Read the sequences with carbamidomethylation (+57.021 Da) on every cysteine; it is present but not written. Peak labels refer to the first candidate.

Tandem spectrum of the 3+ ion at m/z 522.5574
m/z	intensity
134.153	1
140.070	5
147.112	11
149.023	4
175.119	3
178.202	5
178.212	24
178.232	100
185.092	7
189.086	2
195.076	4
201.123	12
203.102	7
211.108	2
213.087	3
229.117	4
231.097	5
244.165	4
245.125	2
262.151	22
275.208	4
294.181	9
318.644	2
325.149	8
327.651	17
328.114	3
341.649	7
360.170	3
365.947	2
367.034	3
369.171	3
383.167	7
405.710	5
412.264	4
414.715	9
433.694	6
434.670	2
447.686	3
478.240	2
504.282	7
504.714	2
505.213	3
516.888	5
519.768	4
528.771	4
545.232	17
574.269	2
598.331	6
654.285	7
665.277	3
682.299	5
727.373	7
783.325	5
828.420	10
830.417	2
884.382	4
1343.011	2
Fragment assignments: 175.119 [y1+], 262.151 [y2+], 654.285 [y5+], 327.651 [y5++], 884.382 [y7+], 545.232 [b5+], 682.299 [b6+], 341.649 [b6++], 245.125 [y2-NH3+], 318.644 [y5-H2O++], 383.167 [b7-H2O++], 447.686 [b8-H2O++], 504.714 [b9-H2O++], 516.888 [prec-NH3+++]
Candidate peptides: {"SREGDHTENYDSR": "almost certain"}
Modified residues: none
Mass error: +0.1 ppm
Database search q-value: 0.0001

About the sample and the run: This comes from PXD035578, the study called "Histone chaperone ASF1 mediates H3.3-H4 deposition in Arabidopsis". Sample organism: Arabidopsis thaliana. The study asks whether the Arabidopsis histone chaperone ASF1 works with the HIRA (H3.3) or CAF-1 (H3.1) deposition pathway. Immunoprecipitation-mass spectrometry of tagged ASF1A and ASF1B from inflorescences identified interacting proteins, alongside genetic, chromatin and transcriptomic analyses of asf1 mutants. Recorded for this sample: strain: Col-0; method: IP-MS, 140 min gradient, Orbitrap. The proteins had been digested by trypsin. The peptide ions were fragmented by HCD.